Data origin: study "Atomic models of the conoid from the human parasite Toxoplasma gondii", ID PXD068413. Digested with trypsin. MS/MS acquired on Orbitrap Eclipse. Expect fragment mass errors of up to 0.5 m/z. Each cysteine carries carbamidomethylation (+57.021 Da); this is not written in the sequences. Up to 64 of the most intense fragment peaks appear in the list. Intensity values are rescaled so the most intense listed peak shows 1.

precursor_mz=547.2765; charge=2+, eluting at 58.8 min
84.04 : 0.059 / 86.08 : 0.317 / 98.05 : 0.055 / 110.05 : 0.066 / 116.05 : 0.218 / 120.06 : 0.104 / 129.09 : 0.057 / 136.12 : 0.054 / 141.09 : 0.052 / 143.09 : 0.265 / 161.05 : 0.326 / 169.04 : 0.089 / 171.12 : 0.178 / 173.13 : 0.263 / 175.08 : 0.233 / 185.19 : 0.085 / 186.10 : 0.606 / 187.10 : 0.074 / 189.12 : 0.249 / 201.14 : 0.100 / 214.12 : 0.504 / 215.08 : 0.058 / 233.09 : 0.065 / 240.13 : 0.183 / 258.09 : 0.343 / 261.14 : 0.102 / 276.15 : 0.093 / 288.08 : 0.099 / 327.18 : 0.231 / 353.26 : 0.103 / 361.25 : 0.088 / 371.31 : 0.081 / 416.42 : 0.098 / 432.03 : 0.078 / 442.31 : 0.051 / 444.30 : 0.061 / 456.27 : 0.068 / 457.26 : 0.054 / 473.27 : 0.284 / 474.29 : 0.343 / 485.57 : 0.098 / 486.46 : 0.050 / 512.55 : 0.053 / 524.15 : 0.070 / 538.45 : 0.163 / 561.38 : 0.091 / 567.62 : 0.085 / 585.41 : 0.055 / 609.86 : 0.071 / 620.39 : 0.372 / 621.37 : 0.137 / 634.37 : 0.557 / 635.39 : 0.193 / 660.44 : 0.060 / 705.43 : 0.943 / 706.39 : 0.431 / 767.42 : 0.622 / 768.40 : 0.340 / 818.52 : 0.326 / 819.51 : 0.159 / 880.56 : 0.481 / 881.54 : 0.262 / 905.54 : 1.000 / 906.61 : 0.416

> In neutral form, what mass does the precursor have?
1092.538 Da, the result of (m/z minus 1.00728) times 2.

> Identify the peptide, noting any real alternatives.
STSLACWIR
Confidence: confident

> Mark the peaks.
imm. L/I (86.08), a2 (161.05), b2-H2O (171.12), y1 (175.08), b2 (189.12), b3-H2O (258.09), b3 (276.15), y5 2+ (353.26), a4 (361.25), b4-H2O (371.31), b5-H2O (442.31), y7-H2O 2+ (444.30), y3-H2O (456.27), y3 (474.29), parent-H2O 2+ (538.45), b6 (620.39), b6 13C (621.37), y4 (634.37), y4 13C (635.39), y5 (705.43), y5 13C (706.39), y6 (818.52), y6 13C (819.51), y7 (905.54), y7 13C (906.61)

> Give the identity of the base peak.
m/z 905.54 is assigned as y7, that is, the last 7 residues (SLACWIR), charge 1+.